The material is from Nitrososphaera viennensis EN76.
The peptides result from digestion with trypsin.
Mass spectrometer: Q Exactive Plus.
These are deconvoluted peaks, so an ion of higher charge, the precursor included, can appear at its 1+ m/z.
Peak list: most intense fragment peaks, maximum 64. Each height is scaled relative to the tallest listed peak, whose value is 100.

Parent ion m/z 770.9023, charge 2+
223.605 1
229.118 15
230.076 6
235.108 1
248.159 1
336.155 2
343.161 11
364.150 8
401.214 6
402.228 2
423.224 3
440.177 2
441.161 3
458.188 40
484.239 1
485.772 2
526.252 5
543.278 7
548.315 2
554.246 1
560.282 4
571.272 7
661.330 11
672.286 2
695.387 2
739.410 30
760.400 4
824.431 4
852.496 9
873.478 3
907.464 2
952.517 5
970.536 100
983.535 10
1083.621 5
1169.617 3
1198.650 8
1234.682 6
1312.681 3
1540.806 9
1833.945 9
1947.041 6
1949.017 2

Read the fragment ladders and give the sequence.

The precursor ion (m/z 770.9023, charge 2+) has a neutral mass of 1539.790 Da.

The y ions, taken from the C-terminus, build up from water plus a proton (19.018):
y ion 423.224: +404.206 = unidentified residues
y ion 560.282: +137.058 = H
y ion 661.330: +101.048 = T
y ion 760.400: +99.070 = V
y ion 873.478: +113.078 = L/I
y ion 970.536: +97.058 = P
y ion 1083.621: +113.085 = L/I
y ion 1198.650: +115.029 = D
y ion 1312.681: +114.031 = N
What is left from the last y ion to MH+: 228.12 = possibly D + L/I, or E + V (order not shown)

b ions, from the N-terminus, starting at a proton (1.007):
b2 229.118: +228.111 = possibly D + L/I, or E + V, or M + P (order not shown)
b3 343.161: +114.043 = N
b4 458.188: +115.027 = D
b5 571.272: +113.084 = L/I

Sequence with mass gaps: (228.111 Da)NDLPLVTH(404.206 Da). Any L could be I.

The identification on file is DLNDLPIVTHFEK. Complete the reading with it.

DL weighs 228.111, for the gap of 228.111.
FEK weighs 404.206, for the gap of 404.206.
Whole peptide: calculated 1539.793 Da, measured 1539.790.

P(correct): 0.99
Fragment ions: 423.224 (y3+), 560.282 (y4+), 661.330 (y5+), 760.400 (y6+), 873.478 (y7+), 970.536 (y8+), 485.772 (y8++), 1083.621 (y9+), 1198.650 (y10+), 1312.681 (y11+), 229.118 (b2+), 343.161 (b3+), 458.188 (b4+), 571.272 (b5+), 952.517 (y8-H2O+), 440.177 (b4-H2O+), 441.161 (b4-NH3+), 554.246 (b5-NH3+), 543.278 (a5+), 1540.806 (p+), 230.076 (int(ND)), 548.315 (int(PIVTH)), 695.387 (int(PIVTHF))